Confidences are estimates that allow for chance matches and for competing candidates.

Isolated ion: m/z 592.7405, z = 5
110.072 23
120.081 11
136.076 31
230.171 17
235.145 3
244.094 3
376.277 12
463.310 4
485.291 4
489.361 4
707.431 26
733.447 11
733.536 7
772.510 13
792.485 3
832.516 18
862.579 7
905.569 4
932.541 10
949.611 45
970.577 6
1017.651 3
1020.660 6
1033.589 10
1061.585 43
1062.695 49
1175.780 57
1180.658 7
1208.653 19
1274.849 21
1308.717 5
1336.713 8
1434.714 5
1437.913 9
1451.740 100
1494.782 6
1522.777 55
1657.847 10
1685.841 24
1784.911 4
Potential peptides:
- (tmt)-GQK(tmt)C(cam)EFQDAYVLLSEK(tmt)K(tmt) - high
Mods: a TMT 6/10/11-plex tag on the N-terminus, a TMT 6/10/11-plex tag on K3, carbamidomethylation on C4, a TMT 6/10/11-plex tag on K16 and a TMT 6/10/11-plex tag on K17 | Precursor error: +0.0 ppm | Intensity explained: 83% | Bond coverage: 14 of 16 | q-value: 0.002 | From protein: 60 kDa heat shock protein, mitochondrial (HSPD1, P10809) | Location: 234-250 | Neutral mass: 2958.666 Da | Residues whose order the peaks leave open: G1-K3
Assigned peaks: 120.081 (F immonium), 136.076 (Y immonium), 230.171 (tag ion), 244.094 (internal-QD), 376.277 (y1), 733.536 (y2), 772.510 (b3), 862.579 (y3), 932.541 (b4), 949.611 (y4), 1033.589 (a5), 1061.585 (b5), 1062.695 (y5), 1175.780 (y6), 1180.658 (a6), 1208.653 (b6), 1274.849 (y7), 1308.717 (a7), 1336.713 (b7), 1434.714 (b8-NH3), 1437.913 (y8), 1451.740 (b8), 1494.782 (a9), 1522.777 (b9), 1657.847 (a10), 1685.841 (b10), 1784.911 (b11)

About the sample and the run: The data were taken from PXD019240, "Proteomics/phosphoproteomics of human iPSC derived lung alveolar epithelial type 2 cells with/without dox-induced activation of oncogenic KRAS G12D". Sample species: Homo sapiens. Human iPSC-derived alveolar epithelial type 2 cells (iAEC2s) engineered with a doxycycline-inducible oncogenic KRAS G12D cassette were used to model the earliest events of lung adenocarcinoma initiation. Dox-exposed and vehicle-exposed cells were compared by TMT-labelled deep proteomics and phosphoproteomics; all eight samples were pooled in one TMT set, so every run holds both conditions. Sample details: strain: iPSC line with NKX2-1 GFP and SFTPC tdTomato reporters; material: iPSC-derived alveolar epithelial type 2 cells; genotype: doxycycline-inducible KRAS G12D in AAVS1; extract: whole proteome; tmt mix: doxycycline vs vehicle. Proteins were proteolysed with trypsin. The peptides were measured on Q Exactive HF-X. Fragment peaks have been charge-reduced to 1+ wherever their charge could be determined.